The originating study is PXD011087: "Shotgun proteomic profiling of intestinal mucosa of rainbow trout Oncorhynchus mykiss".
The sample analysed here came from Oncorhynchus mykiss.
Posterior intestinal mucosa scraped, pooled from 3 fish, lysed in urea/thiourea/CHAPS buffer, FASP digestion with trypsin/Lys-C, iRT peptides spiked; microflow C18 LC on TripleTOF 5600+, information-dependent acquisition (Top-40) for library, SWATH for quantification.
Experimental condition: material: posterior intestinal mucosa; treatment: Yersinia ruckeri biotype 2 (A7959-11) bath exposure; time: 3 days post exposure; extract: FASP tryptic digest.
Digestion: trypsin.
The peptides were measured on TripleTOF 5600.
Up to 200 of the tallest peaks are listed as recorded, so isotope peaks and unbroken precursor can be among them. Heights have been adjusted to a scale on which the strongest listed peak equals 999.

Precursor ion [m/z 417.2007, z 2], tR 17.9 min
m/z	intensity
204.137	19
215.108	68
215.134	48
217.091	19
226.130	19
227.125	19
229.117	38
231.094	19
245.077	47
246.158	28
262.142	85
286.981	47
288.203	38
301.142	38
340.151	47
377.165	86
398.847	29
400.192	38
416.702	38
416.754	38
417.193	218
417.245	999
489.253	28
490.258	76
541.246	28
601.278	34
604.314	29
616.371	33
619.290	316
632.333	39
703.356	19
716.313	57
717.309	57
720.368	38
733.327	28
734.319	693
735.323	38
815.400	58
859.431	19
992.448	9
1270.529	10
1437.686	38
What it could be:
1. VDELDDK [0.99]
PTMs: none
Elemental formula: C34H56N8O16
Bonds covered: 5 of 6
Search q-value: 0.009
Order not fixed by the main ion series: D6-K7
Peak labels: 229.117 is internal LD, 245.077 is internal DE, 262.142 is y2, 301.142 is y5-H2O²⁺, 377.165 is y3, 490.258 is y4, 601.278 is y5-H2O, 619.290 is y5, 716.313 is y6-H2O, 734.319 is y6, 735.323 is y6 isotope